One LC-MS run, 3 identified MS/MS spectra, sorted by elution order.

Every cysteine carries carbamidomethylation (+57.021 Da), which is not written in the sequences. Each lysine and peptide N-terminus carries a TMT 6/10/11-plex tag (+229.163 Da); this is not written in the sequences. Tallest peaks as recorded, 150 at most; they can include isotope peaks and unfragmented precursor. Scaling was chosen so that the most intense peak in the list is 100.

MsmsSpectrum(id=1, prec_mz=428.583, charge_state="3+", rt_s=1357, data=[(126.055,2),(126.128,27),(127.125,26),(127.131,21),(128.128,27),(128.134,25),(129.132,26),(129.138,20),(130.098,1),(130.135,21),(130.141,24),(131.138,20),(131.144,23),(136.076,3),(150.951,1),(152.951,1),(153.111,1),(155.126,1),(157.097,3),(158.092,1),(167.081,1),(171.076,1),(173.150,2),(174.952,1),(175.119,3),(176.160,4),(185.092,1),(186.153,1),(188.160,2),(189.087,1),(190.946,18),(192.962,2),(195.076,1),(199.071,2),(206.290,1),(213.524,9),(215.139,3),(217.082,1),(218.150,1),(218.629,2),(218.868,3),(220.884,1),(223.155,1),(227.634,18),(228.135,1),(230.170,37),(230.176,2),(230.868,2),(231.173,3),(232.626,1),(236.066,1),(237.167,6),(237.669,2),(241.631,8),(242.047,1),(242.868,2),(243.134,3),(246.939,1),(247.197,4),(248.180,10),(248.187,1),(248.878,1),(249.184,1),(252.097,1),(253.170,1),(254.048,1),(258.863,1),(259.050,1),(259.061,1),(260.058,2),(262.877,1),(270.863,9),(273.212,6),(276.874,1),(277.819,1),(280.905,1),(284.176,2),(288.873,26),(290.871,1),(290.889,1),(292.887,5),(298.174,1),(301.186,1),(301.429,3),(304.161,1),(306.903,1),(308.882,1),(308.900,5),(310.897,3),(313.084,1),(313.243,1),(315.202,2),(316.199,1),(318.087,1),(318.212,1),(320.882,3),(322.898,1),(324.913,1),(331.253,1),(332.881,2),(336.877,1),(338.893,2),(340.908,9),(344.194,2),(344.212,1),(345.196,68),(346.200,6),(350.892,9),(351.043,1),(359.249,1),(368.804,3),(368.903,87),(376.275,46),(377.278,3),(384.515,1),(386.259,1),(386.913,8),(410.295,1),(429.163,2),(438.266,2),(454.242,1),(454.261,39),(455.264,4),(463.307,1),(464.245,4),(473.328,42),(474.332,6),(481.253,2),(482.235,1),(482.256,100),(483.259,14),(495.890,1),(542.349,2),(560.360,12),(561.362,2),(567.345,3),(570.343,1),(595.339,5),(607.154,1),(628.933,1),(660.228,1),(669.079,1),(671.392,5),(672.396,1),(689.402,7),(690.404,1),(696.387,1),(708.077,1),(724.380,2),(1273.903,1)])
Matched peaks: y1 +K 376.28 | y2 +P 473.33 | y2++ 237.17 | y3 +S 560.36 | y4 +E 689.40 | b1 +D 345.20 | b2 +H 482.26 | b2++ 241.63 | b3 +I 595.34 | b3++ 298.17 | b4 +E 724.38 | y1-NH3 359.25 | y3-H2O 542.35 | y4-H2O 671.39 | b2-H2O 464.25 | b2-H2O++ 232.63 | a2 454.26 | a3 567.35 | a4 696.39 | internal SP-CO 157.10 | internal SP-H2O 167.08 | internal SP 185.09 | internal ES-CO 189.09 | internal ES-H2O 199.07 | internal IE-CO 215.14 | internal ES 217.08 | internal IE 243.13 | whole tag 230.17 | tag reporter 126.13 | tag reporter 127.13 | tag reporter 127.13 | tag reporter 128.13 | tag reporter 128.13 | tag reporter 129.13 | tag reporter 129.14 | tag reporter 130.14 | tag reporter 130.14 | tag reporter 131.14 | tag reporter 131.14 | whole tag 13C 231.17 | y2++ 13C 237.67 | b1 13C 346.20 | y1 13C 377.28 | a2 13C 455.26 | y2 13C 474.33 | b2 13C 483.26 | y3 13C 561.36 | y4-H2O 13C 672.40 | y4 13C 690.40
Assignment: DHIESPK
Estimated probability: 99%
PTMs: only the fixed ones | Formula: C51[13C]8H96N12[15N]2O17 | Calculated monoisotopic mass: 1282.7287 Da | Organism: Mus musculus

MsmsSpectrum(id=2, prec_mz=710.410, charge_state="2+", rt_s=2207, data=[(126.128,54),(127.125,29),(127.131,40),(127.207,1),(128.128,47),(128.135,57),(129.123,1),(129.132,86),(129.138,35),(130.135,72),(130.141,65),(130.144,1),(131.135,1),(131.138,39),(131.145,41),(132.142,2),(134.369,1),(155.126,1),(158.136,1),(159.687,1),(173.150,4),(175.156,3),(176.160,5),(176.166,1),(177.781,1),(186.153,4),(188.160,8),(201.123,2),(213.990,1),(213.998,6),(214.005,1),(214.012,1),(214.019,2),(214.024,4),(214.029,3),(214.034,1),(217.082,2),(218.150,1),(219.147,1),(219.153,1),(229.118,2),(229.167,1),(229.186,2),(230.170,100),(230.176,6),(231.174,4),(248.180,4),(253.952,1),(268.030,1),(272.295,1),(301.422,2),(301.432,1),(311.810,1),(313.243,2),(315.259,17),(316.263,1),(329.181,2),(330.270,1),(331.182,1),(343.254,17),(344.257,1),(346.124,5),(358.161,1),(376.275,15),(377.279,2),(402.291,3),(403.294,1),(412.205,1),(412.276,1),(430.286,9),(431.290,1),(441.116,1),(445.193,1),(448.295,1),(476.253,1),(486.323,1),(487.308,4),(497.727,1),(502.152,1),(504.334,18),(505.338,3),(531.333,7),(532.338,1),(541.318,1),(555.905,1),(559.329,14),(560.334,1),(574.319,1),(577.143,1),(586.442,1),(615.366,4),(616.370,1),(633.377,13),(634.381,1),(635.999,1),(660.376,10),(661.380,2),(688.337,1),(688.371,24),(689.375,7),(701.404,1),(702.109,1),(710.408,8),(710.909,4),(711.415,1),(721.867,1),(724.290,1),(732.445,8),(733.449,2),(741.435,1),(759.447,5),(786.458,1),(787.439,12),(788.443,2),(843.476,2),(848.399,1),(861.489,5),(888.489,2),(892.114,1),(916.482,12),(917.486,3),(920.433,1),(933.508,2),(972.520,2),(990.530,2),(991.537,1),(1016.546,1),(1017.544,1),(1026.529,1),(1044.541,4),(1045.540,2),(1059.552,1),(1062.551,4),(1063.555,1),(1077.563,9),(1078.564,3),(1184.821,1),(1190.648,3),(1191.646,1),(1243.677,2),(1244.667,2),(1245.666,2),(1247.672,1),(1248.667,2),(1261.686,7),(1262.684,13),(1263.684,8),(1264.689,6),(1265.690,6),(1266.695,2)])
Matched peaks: y1 +K 376.28 | y2 +Q 504.33 | y3 +E 633.38 | y4 +V 732.45 | y5 +E 861.49 | y6 +E 990.53 | y7 +S 1077.56 | b1 +L 343.25 | b2 +S 430.29 | b3 +E 559.33 | b4 +E 688.37 | b5 +V 787.44 | b6 +E 916.48 | b7 +Q 1044.54 | y2-H2O 486.32 | y2-NH3 487.31 | y3-H2O 615.37 | y5-H2O 843.48 | y6-H2O 972.52 | y7-H2O 1059.55 | b2-H2O 412.28 | b3-H2O 541.32 | b7-H2O 1026.53 | a1 315.26 | a2 402.29 | a3 531.33 | a4 660.38 | a5 759.45 | a6 888.49 | a7 1016.55 | precursor-H2O++ 701.40 | precursor++ 710.41 | internal EV-CO 201.12 | internal SE 217.08 | internal EV 229.12 | internal SEE 346.12 | internal EEV 358.16 | internal SEEV 445.19 | whole tag 230.17 | tag reporter 126.13 | tag reporter 127.13 | tag reporter 127.13 | tag reporter 128.13 | tag reporter 128.14 | tag reporter 129.13 | tag reporter 129.14 | tag reporter 130.14 | tag reporter 130.14 | tag reporter 130.14 | tag reporter 131.14 | tag reporter 131.14 | tag reporter 131.15 | tag reporter 13C 132.14 | whole tag 13C 231.17 | a1 13C 316.26 | b1 13C 344.26 | y1 13C 377.28 | a2 13C 403.29 | b2 13C 431.29 | y2 13C 505.34 | a3 13C 532.34 | b3 13C 560.33 | y3-H2O 13C 616.37 | y3 13C 634.38 | a4 13C 661.38 | b4 13C 689.38 | precursor++ 13C 710.91 | precursor++ 13C2 711.42 | y4 13C 733.45 | b5 13C 788.44 | b6 13C 917.49 | y6 13C 991.54 | a7 13C 1017.54 | b7 13C 1045.54 | y7 13C 1078.56
Assignment: LSEEVEQK
Estimated probability: 99%
PTMs: only the fixed ones | Formula: C56[13C]8H108N12[15N]2O21 | Calculated monoisotopic mass: 1418.8023 Da | Organism: Mus musculus

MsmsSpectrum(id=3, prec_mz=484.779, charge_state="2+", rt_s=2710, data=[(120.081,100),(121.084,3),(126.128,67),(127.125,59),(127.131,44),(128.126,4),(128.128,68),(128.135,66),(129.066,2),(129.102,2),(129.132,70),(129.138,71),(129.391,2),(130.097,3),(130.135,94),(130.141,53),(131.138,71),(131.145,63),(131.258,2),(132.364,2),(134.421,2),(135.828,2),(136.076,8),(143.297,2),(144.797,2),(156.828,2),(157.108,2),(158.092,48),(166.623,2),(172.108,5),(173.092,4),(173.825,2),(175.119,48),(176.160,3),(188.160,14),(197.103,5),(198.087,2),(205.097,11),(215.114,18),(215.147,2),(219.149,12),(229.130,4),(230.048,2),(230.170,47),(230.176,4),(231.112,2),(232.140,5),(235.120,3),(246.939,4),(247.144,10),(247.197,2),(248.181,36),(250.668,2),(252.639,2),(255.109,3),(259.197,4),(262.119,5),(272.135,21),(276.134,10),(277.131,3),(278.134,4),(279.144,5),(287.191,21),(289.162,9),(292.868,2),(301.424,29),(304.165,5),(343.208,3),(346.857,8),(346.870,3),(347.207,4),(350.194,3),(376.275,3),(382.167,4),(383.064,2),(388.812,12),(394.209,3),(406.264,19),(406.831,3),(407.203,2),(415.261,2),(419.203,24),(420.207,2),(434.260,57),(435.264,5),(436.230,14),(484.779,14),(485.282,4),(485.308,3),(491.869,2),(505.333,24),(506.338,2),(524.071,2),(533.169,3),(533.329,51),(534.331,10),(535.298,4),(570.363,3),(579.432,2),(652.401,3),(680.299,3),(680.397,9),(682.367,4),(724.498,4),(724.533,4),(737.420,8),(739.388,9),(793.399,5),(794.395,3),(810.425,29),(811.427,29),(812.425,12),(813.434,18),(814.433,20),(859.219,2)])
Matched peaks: y1 +R 175.12 | y2 +G 232.14 | y3 +G 289.16 | y4 +F 436.23 | y5 +V 535.30 | y6 +F 682.37 | b1 +G 287.19 | b2 +F 434.26 | b3 +V 533.33 | b4 +F 680.40 | b5 +G 737.42 | y1-H2O 157.11 | y1-NH3 158.09 | y2-NH3 215.11 | y3-NH3 272.14 | y4-NH3 419.20 | a1 259.20 | a2 406.26 | a3 505.33 | a4 652.40 | precursor++ 484.78 | internal FG 205.10 | internal FV-CO 219.15 | internal FV 247.14 | internal FGG 262.12 | internal VFG 304.17 | internal FVF 394.21 | immonium F 120.08 | whole tag 230.17 | tag reporter 126.13 | tag reporter 127.13 | tag reporter 127.13 | tag reporter 128.13 | tag reporter 128.13 | tag reporter 128.14 | tag reporter 129.13 | tag reporter 129.14 | tag reporter 130.14 | tag reporter 130.14 | tag reporter 131.14 | tag reporter 131.15 | immonium F 13C 121.08 | y4-NH3 13C 420.21 | b2 13C 435.26 | precursor++ 13C 485.28 | a3 13C 506.34 | b3 13C 534.33
Assignment: GFVFGGR
Estimated probability: 99%
PTMs: only the fixed ones | Formula: C43[13C]4H70N11[15N]O10 | Calculated monoisotopic mass: 967.5442 Da

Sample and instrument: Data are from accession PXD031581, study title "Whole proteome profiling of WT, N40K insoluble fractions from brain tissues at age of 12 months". Derived from Mus musculus. Hippocampus extracted with RIPA; insoluble pellet in 8 M urea/2% SDS, in-gel digestion, TMT labeling, basic pH RP-HPLC into 80 fractions, 2.5 h C18 nanoLC gradient, Q Exactive HF data-dependent MS/MS. Sample details: run type: fraction series; material: hippocampus; time: 12 months of age; extract: RIPA-insoluble fraction (8 M urea, 2% SDS); tmt mix: wild type and N40K transgenic; fraction: 29. Proteolysis was carried out with trypsin. Fragment spectra were generated by HCD and measured on Q Exactive HF.